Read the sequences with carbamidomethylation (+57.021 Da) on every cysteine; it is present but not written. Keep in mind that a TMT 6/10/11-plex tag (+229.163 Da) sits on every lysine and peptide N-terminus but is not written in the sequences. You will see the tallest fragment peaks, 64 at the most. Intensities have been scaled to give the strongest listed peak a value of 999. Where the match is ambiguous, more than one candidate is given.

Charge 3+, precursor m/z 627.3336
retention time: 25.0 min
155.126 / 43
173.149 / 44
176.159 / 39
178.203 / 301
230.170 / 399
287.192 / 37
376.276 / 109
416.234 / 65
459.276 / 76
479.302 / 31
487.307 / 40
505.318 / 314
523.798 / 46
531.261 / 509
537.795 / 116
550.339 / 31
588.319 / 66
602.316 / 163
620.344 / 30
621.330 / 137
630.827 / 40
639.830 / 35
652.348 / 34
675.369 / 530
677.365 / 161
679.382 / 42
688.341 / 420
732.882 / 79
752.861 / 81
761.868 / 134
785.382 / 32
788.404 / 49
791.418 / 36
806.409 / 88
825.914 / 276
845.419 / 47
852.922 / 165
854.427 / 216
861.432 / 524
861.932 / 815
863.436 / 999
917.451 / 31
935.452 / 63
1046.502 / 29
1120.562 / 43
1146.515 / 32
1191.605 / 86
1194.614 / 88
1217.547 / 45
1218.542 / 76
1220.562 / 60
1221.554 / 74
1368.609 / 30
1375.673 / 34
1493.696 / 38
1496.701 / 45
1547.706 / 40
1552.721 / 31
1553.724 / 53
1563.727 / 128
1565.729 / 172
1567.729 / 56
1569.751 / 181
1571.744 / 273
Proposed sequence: GEDGKEEGDEK
Conf.: 0.99
Mods: only the fixed ones; Explained intensity: 38%; Bond coverage: 9 of 10; Organism: Mus musculus; Neutral mass: 1878.979 Da; Order not fixed by the main ion series: G4-K5
Assignments: tag ion (230.170) | b1 (287.192) | y1 (376.276) | b2 (416.234) | y2-H2O (487.307) | y2 (505.318) | b3 (531.261) | b6++ (537.795) | b7++ (602.316) | y3 (620.344) | p-H2O+++ (621.330) | b8++ (630.827) | y8++ (675.369) | y4 (677.365) | b9++ (688.341) | y9++ (732.882) | b10++ (752.861) | y5-H2O (788.404) | y5 (806.409) | y6 (935.452) | b9 (1375.673)

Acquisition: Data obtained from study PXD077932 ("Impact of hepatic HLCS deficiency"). This one is from Mus musculus. Recorded for this sample: run type: fraction series; material: liver; genotype: Hlcs floxed; time: 24 h fasted; tmt mix: eGFP-injected control and iCre-injected Hlcs liver knockout; fraction: 9. Digestion was done with trypsin. Data were collected with HCD fragmentation on Orbitrap Fusion Lumos.